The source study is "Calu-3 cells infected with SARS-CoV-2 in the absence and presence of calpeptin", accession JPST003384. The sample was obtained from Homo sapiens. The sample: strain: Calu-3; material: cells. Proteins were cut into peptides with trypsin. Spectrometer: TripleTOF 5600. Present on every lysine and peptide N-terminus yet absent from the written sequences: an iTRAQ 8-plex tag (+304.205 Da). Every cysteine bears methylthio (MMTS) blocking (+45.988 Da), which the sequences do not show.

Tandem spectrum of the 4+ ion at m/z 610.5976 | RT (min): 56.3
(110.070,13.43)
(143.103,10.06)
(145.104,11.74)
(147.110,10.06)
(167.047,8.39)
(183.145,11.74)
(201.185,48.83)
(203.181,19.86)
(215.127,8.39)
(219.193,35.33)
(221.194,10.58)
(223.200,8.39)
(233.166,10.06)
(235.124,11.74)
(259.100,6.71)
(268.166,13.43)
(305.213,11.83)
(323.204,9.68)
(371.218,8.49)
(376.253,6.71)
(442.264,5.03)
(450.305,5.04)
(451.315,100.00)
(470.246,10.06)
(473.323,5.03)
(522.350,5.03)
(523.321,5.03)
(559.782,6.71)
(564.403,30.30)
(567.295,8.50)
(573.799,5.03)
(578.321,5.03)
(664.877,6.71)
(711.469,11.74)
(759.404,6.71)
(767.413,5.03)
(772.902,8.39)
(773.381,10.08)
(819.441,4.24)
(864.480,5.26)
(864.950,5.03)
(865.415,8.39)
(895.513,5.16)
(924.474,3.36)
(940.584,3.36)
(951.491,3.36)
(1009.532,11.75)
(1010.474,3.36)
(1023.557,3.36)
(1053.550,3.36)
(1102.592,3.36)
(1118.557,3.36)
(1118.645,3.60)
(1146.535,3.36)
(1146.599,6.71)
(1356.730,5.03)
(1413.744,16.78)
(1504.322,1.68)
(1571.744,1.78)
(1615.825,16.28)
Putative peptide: FDLSQNHPLGMAIFLK (confidence 99%)
Formula: C99[13C]14H179N27[15N]2O28S | Calculated monoisotopic mass: 2438.3605 Da | Explained intensity: 43% | Cleavages seen: 10 of 15 | Protein match: Fatty acid synthase (FASN, P49327) | Position in protein: 1772-1787 | Protein's organism: Homo sapiens | Order not fixed by the main ion series: F1-S4, Q5-N6, P8-L9
Ion assignments:
- y1, 451.315
- y2, 564.403
- b10, 1413.744
- b12, 1615.825
- imm. H, 110.070
- PLG internal, 268.166
- intact tag, 305.213
- b6, 1009.532
- y3, 711.469
- PLGMA internal, 470.246
- b11^2+, 772.902
- b7, 1146.599
- b7^2+, 573.799
- b4, 767.413
- b13^2+, 864.950
- b9, 1356.730